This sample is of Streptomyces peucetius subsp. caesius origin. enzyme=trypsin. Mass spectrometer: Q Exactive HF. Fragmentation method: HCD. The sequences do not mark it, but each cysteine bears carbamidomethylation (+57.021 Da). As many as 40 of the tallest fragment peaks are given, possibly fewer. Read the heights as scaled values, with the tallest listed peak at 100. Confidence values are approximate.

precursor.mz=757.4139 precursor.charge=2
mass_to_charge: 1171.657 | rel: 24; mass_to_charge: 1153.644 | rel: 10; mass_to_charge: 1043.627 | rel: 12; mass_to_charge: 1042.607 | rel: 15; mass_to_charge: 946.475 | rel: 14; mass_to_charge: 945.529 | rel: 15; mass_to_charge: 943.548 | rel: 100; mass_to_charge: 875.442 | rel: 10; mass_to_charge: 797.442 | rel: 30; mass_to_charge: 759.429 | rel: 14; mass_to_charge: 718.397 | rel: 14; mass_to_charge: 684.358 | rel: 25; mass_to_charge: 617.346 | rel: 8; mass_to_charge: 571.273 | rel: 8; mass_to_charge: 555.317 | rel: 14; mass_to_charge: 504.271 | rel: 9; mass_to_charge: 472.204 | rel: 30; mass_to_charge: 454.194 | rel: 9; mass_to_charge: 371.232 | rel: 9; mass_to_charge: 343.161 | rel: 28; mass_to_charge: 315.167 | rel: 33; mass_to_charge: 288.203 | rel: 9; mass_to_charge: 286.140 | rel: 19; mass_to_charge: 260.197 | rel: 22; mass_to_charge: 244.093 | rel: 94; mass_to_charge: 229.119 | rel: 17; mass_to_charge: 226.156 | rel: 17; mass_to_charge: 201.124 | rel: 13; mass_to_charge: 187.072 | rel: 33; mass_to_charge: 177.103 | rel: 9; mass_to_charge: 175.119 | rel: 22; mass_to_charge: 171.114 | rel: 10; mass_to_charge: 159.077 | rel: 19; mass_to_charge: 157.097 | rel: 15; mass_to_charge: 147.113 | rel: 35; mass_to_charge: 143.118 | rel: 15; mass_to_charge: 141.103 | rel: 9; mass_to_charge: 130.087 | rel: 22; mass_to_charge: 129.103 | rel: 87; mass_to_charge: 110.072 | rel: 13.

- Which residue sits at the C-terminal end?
  Lysine, i.e. K.

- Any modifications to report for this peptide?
  None.

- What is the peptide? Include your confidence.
  1. DAGVEVPKTIDELK (confidence 99%)

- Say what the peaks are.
  129.103 is y1-18, 130.087 is y1-17, 147.113 is y1, 157.097 is internal GV, 159.077 is a2, 187.072 is b2, 201.124 is internal VE-28, 226.156 is internal PK, 229.119 is internal VE, 244.093 is b3, 260.197 is y2, 286.140 is internal GVE, 315.167 is a4, 343.161 is b4, 371.232 is y3-18, 454.194 is b5-18, 472.204 is b5, 504.271 is y4, 555.317 is internal PKTID, 571.273 is b6, 617.346 is y5, 684.358 is b13(2+), 718.397 is y6, 943.548 is y8, 1042.607 is y9, 1153.644 is y10-18, 1171.657 is y10